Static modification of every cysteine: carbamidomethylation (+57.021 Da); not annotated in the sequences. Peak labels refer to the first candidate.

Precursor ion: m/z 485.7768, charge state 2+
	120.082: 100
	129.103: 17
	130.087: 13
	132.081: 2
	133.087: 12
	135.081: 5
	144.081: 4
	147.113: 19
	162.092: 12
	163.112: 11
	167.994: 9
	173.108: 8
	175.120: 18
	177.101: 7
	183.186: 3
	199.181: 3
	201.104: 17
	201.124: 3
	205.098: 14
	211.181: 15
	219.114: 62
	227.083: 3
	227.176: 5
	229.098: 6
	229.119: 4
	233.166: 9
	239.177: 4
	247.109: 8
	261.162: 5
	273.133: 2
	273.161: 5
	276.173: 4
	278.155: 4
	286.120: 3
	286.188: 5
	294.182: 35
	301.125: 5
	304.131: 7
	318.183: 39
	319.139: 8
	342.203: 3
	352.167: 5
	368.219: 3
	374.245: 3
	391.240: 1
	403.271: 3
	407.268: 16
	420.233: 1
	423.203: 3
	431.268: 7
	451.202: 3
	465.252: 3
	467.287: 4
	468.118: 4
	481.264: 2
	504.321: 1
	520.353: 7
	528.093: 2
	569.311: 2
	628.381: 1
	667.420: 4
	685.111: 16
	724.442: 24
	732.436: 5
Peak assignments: 147.11 y(1) +K | 294.18 y(2) +F | 407.27 y(3) +L | 520.35 y(4) +I | 667.42 y(5) +F | 724.44 y(6) +G | 247.11 b(2) +[Acetyl]-GF | 304.13 b(3) +G | 451.20 b(4) +F | 129.10 y(1)-H2O | 130.09 y(1)-NH3 | 276.17 y(2)-H2O | 229.10 b(2)-H2O | 286.12 b(3)-H2O | 219.11 a(2) | 423.20 a(4) | 177.10 internal FG-CO | 199.18 internal IL-CO | 205.10 internal FG | 227.18 internal IL | 233.17 internal FI-CO | 261.16 internal FI | 318.18 internal GFI | 352.17 internal FGF | 374.25 internal FIL | 431.27 internal GFIL | 465.25 internal FGFI | 120.08 immonium F
Peptide call: [Acetyl]-GFGFILFK, 85%; alternatively none of these, 15%
Mods: acetylation on the N-terminus
Molecular formula: C51H71N9O10
Monoisotopic mass: 969.5324 Da
Error: +6.9 ppm
Share of listed intensity explained: 67%
Backbone bonds with an ion: 6 of 7
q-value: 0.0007
From protein: Heterogeneous nuclear ribonucleoprotein A/B (HNRNPAB, Q99729)
Position in protein: 111-118
Species: Homo sapiens
Precursor neutral mass: 969.539 Da

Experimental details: Sample origin: Homo sapiens. Sample conditions: strain: HEK293T; material: nuclear extract; genotype: overexpression of HA-tagged ALKBH5; treatment: anti-HA affinity purification (bait HA-ALKBH5); medium: DMEM with 10% fetal bovine serum; extract: anti-HA immunoprecipitate, in-gel. Proteins were proteolysed with trypsin. These are HCD spectra acquired on Q Exactive.